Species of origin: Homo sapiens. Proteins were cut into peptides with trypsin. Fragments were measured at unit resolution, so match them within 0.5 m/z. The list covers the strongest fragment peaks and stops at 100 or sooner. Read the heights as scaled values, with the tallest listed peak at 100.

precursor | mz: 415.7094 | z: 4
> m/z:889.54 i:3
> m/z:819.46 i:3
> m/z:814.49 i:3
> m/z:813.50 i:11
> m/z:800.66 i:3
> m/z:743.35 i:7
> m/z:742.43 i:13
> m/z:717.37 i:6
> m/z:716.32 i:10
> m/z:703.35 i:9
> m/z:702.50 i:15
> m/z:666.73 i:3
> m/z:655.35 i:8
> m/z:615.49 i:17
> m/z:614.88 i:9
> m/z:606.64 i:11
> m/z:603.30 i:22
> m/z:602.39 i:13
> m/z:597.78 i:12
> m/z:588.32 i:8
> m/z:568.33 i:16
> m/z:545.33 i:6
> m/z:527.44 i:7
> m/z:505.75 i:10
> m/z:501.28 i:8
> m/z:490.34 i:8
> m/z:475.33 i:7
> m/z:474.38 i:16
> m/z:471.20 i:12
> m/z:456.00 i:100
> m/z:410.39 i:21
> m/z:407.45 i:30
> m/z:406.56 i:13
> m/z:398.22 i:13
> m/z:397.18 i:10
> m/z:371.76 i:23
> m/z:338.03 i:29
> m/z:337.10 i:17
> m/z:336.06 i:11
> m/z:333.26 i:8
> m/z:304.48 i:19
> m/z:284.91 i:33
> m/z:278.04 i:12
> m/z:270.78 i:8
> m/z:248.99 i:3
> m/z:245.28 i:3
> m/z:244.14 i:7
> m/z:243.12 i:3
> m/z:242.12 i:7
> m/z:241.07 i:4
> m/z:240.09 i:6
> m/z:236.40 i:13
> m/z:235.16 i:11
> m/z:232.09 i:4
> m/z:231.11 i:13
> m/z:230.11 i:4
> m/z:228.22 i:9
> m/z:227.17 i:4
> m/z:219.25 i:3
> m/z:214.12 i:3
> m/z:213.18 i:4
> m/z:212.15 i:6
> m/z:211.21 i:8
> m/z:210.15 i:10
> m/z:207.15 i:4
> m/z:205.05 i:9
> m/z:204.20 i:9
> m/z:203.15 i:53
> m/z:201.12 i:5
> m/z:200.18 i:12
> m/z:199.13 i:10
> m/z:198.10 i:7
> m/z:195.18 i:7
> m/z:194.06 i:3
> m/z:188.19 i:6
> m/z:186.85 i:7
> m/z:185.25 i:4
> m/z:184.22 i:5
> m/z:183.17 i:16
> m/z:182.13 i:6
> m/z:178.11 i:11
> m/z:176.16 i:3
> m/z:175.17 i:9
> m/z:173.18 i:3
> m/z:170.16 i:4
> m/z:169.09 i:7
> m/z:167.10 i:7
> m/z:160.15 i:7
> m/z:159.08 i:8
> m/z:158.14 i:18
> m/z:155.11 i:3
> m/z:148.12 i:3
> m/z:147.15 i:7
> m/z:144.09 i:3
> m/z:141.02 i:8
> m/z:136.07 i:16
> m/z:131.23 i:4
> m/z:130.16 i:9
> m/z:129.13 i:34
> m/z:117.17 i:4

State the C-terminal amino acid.
Arginine, written R.

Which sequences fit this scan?
EKQDKIYFMAGSSR
Confidence: 0.95
Could also be: none found

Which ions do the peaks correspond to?
175.17: y1 | 501.28: b4 | 742.43: b6 | 371.76: b6^2 | 244.14: y2-H2O | 240.09: b2-H2O | 136.07: immonium Y